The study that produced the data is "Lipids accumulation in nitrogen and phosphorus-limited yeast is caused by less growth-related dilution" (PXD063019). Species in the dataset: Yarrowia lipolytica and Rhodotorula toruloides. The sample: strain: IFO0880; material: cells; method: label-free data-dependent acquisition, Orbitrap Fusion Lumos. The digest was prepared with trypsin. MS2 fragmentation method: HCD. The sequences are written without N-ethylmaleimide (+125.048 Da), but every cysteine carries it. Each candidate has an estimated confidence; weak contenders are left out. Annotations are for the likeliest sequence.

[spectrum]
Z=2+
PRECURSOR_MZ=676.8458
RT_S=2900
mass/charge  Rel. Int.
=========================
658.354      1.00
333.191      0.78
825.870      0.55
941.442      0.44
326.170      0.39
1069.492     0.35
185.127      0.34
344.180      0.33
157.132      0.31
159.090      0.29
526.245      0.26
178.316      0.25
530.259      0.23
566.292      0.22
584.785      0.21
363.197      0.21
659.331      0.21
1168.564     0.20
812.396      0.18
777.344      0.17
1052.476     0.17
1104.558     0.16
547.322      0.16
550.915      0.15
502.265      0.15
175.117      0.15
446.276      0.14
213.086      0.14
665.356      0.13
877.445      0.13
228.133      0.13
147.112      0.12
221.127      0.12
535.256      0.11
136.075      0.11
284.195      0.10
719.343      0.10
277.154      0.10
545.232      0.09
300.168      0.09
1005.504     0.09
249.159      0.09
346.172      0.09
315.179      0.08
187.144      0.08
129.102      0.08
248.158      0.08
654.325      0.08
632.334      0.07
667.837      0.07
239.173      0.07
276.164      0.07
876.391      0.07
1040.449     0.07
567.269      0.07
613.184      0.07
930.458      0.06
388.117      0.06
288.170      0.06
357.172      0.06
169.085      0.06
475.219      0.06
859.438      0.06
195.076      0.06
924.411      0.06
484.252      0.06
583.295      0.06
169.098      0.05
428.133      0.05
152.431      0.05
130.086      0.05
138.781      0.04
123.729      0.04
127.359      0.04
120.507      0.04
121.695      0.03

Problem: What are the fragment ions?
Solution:
129.10  y1-H2O
130.09  y1-NH3
147.11  y1
157.13  a2
185.13  b2
248.16  y2
284.20  b3
333.19  y6 2+
526.25  y9-H2O 2+
535.26  y9 2+
566.29  y5
584.79  y10 2+
632.33  y11-H2O 2+
665.36  y6
667.84  precursor-H2O 2+
812.40  y7
924.41  y8-NH3
941.44  y8
1052.48  y9-NH3
1069.49  y9
1104.56  y10-CH4SO
1168.56  y10

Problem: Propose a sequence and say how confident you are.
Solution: ALVQEM(ox)VGNFTK
Match confidence: confident
Close rivals: none

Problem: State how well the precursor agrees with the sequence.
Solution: A theoretical m/z of 676.8476 puts the error at -2.6 ppm.

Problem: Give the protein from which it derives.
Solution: RNA helicase (AAT19DRAFT_11595, A0A2S9ZW09, Rhodotorula toruloides), residues 589 to 600 (shared; other genes: 3).

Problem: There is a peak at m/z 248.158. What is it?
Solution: Ion y2 is the peak at m/z 248.158: the last 2 residues (TK), charge 1+.